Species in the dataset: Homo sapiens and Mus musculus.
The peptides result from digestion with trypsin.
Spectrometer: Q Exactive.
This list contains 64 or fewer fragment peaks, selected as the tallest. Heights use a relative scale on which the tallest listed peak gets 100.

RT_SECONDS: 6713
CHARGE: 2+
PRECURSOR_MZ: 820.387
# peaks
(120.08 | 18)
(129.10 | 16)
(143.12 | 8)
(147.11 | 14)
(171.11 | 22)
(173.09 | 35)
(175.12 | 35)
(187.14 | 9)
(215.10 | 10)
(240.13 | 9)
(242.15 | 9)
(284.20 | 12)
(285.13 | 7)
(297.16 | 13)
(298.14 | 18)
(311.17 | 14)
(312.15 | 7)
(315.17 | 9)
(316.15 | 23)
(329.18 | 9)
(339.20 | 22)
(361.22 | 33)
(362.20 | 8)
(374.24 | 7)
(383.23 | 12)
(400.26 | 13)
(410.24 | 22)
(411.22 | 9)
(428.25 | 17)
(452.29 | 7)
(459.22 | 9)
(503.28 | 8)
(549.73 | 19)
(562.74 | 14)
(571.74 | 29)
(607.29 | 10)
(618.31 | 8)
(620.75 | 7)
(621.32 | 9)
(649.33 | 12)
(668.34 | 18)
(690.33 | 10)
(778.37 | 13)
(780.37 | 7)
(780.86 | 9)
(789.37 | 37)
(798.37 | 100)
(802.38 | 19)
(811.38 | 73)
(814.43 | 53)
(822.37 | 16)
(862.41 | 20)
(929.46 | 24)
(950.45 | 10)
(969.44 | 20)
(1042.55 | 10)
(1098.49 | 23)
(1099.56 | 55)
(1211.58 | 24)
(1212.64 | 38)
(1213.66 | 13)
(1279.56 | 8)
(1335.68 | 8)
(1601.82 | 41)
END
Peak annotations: 175.12 (y1+ +R); 361.22 (y3+ +SV); 607.29 (y5+ +MD); 862.41 (y8+ +PGT); 171.11 (b2+ +AV); 284.20 (b3+ +L); 649.33 (b6+ +VD[Cation:Ca]L); 778.37 (b7+ +E); 1279.56 (b12+); 459.22 (y4-NH3+); 690.33 (y6-H2O+); 620.75 (y11-NH3++); 143.12 (a2+); 621.32 (a6+); 811.38 (parent-H2O++)
Top candidate: AVLVDLEPGTMDSVR with a calcium ion in place of two protons (+37.947 Da) (unlocalised)
Assignment confidence: 90%
Runners-up: none
Precursor neutral mass: 1638.759 Da